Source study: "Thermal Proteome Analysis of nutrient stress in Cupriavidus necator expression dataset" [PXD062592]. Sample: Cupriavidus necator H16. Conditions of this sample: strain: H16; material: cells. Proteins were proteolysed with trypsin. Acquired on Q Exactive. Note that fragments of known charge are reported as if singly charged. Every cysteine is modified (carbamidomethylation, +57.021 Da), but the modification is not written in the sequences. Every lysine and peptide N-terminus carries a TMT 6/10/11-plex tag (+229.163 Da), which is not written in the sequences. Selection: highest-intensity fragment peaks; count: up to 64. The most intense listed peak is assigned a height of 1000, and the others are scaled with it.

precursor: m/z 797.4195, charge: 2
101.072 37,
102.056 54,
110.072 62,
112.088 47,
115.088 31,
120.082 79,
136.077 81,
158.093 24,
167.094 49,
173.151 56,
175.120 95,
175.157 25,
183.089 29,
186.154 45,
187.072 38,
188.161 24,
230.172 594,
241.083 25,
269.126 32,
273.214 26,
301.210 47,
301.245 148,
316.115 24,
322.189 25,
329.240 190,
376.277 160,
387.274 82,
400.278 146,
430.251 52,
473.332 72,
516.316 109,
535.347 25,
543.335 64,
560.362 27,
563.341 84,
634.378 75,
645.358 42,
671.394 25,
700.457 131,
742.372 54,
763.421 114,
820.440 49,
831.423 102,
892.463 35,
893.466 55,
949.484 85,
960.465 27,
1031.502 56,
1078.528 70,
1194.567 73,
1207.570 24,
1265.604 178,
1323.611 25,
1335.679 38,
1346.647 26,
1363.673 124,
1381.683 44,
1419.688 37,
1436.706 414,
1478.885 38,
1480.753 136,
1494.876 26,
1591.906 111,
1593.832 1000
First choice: VAYAEGEEERVL, 0.99
PTMs: only the fixed ones; Molecular formula: C67[13C]4H113N16[15N]O24; Calculated monoisotopic mass: 1592.8249 Da; Precursor mass error: -0.3 ppm; Matched intensity: 62%; Protein match: Malic enzyme (NADP) (maeB, Q0KCX7); Protein positions: 460-471; Neutral mass: 1592.824 Da; Termini: one end was not made by the enzyme
Annotation: imm E (102.056); imm R-NH3 (112.088); imm Y (136.077); tag ion (230.172); a_1 (301.245); EGE internal (316.115); b_1 (329.240); y_3 (387.274); b_2 (400.278); y_4 (516.316); a_3 (535.347); b_3 (563.341); b_4 (634.378); y_5 (645.358); b_5 (763.421); b_6 (820.440); y_7 (831.423); b_7 (949.484); y_8 (960.465); y_9 (1031.502); b_8 (1078.528); y_10 (1194.567); b_9 (1207.570); y_11 (1265.604); a_10 (1335.679); b_10-NH3 (1346.647); b_10 (1363.673); precursor (1593.832)